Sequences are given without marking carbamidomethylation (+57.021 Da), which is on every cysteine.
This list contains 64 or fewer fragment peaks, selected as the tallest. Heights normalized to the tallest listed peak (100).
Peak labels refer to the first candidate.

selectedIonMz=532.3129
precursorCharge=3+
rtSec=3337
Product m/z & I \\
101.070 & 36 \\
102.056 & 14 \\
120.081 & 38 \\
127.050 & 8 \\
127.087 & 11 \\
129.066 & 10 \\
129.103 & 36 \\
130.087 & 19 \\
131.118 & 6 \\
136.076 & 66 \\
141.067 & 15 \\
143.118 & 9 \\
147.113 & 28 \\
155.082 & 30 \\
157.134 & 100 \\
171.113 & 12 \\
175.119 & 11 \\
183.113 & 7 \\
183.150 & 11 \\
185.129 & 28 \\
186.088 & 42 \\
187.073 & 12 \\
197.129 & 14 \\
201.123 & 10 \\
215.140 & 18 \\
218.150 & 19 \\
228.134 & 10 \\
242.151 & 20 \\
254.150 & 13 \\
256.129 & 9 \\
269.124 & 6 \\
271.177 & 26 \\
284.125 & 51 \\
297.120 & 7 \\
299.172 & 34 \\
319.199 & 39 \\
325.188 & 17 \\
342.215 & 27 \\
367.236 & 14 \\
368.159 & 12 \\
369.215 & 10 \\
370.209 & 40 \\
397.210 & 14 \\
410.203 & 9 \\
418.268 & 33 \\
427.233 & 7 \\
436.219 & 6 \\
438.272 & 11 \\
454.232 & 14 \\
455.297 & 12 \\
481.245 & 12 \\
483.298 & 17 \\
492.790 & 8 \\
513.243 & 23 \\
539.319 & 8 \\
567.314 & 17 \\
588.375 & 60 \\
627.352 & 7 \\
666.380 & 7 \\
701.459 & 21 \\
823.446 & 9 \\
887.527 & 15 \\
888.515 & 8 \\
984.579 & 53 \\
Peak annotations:
y1: 147.11
y2: 218.15
y3: 319.20
y4: 418.27
y6: 588.38
y7: 701.46
y9: 887.53
y10: 984.58
y10 2+: 492.79
b2: 185.13
b3: 242.15
b4: 299.17
b5: 370.21
b6: 483.30
y1-H2O: 129.10
y1-NH3: 130.09
y2-NH3: 201.12
a2: 157.13
a4: 271.18
a5: 342.22
a6: 455.30
int PG-CO: 127.09
int GA: 129.07
int LG-CO: 143.12
int PG: 155.08
int LG: 171.11
int GGA: 186.09
int GE: 187.07
int LGG: 228.13
int PGE: 284.13
int PGEI: 397.21
int PGEIG: 454.23
int PGEIGI: 567.31
immonium Q: 101.07
immonium E: 102.06
Assignment: ALGGALQPGEIGIVTAK
Confidence: confident
Also possible: none found
Modified residues: none; Elemental formula: C71H123N19O22; Monoisotopic mass: 1593.9090 Da; Precursor error: +4.9 ppm; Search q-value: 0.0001; Measured neutral mass: 1593.917 Da; Residues the ladder does not order: A1-L2, G9-E10, G12-I13

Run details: Sample details: organism: Treponema sp. T19; material: cell pellet. The proteins had been digested by trypsin. The data come from Q Exactive.